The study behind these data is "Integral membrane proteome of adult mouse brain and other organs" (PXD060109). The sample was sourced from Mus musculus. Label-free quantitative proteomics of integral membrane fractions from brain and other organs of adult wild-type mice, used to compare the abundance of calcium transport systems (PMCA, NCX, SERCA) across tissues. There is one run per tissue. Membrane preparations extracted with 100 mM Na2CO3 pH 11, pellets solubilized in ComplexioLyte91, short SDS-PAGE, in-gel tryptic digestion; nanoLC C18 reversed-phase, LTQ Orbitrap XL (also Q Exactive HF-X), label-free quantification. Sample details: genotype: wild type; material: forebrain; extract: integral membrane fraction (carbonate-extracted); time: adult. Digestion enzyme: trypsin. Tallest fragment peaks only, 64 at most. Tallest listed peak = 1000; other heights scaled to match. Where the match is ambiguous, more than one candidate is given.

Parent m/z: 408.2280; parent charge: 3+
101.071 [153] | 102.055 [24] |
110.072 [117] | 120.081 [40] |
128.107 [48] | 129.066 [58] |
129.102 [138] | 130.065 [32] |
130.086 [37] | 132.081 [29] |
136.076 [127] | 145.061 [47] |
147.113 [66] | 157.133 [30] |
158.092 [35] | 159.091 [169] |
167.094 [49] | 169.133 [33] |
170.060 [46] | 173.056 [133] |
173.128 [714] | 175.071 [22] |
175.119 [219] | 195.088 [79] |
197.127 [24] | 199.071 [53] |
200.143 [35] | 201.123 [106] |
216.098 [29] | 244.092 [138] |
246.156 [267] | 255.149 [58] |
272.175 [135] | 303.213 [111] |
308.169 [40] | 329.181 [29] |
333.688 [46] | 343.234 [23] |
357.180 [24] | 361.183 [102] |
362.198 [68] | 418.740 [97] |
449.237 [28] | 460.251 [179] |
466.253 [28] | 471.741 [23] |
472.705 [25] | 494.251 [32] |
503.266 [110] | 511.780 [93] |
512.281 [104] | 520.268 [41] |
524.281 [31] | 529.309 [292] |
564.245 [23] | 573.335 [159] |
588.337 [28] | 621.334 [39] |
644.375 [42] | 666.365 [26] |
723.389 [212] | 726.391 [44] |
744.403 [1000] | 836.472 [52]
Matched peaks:
| m/z | ion |
|---|---|
| 173.128 | a2 |
| 529.309 | y4 |
| 175.119 | y1 |
| 723.389 | y6 |
| 159.091 | immonium W |
| 110.072 | immonium H |
| 303.213 | y2 |
| 503.266 | y8-NH3^2+ |
| 201.123 | b2 |
| 512.281 | y4-NH3 |
| 418.740 | y7^2+ |
| 511.780 | y8^2+ |
| 362.198 | y6^2+ |
| 836.472 | y7 |
| 333.688 | y5^2+ |
| 308.169 | internal-LGH |
| 158.092 | y1-NH3 |
| 494.251 | internal-WLGH |
| 666.365 | y5 |
| 102.055 | immonium E |
Putative peptide: TVWLGHPEKR
Confidence in the match: 99%
Modifications: none; Calculated mass: 1221.6618 Da; Explained intensity: 41%; Neutral mass: 1221.662 Da; Order not shown by the fragments: T1-V2, P7-E8